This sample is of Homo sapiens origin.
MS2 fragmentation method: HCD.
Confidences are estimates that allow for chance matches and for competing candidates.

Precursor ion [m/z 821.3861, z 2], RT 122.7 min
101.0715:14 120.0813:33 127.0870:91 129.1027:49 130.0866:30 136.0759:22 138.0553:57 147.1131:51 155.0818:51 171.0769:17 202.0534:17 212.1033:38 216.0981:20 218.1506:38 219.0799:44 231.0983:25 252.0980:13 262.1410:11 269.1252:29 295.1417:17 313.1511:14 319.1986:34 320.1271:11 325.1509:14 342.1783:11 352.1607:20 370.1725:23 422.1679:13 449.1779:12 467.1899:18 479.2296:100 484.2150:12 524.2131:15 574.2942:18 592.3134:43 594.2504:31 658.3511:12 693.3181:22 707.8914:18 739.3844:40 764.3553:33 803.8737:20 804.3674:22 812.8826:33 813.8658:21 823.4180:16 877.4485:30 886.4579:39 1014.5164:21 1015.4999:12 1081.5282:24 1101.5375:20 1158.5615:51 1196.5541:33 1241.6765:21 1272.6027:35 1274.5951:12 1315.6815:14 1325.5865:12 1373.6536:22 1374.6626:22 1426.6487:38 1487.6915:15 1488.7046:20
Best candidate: GPNTNGSQFFIC(+57.02)TAK, almost certain, 99%
Modified residues: carbamidomethylation on C12
Elemental formula: C71H108N20O23S
Precursor error: -2.5 ppm
Share of listed intensity explained: 62%
Bonds covered: 13 of 14
Order taken from the database: G1-P2
Fragment ions:
101.0715 14 immonium Q
120.0813 33 immonium F
127.0870 91 a2
129.1027 49 y1-H2O
130.0866 30 y1-NH3
136.0759 22 ?
138.0553 57 ?
147.1131 51 y1
155.0818 51 b2
171.0769 17 ?
202.0534 17 ?
212.1033 38 int. PN
216.0981 20 int. NT
218.1506 38 y2
219.0799 44 ?
231.0983 25 ?
252.0980 13 b3-NH3
262.1410 11 ?
269.1252 29 b3
295.1417 17 int. PNT-H2O
313.1511 14 int. PNT
319.1986 34 y3
320.1271 11 ?
325.1509 14 ?
342.1783 11 a4
352.1607 20 b4-H2O
370.1725 23 b4
422.1679 13 ?
449.1779 12 ?
467.1899 18 b5-NH3
479.2296 100 y4
484.2150 12 b5
524.2131 15 b6-NH3
574.2942 18 ?
592.3134 43 y5
594.2504 31 ?
658.3511 12 ?
693.3181 22 ?
707.8914 18 ?
739.3844 40 y6
764.3553 33 ?
803.8737 20 ?
804.3674 22 ?
812.8826 33 precursor-NH3++
813.8658 21 ?
823.4180 16 ?
877.4485 30 ?
886.4579 39 y7
1014.5164 21 y8
1015.4999 12 ?
1081.5282 24 ?
1101.5375 20 y9
1158.5615 51 y10
1196.5541 33 ?
1241.6765 21 ?
1272.6027 35 y11
1274.5951 12 ?
1315.6815 14 ?
1325.5865 12 ?
1373.6536 22 y12
1374.6626 22 y12 13C
1426.6487 38 ?
1487.6915 15 y13
1488.7046 20 y13 13C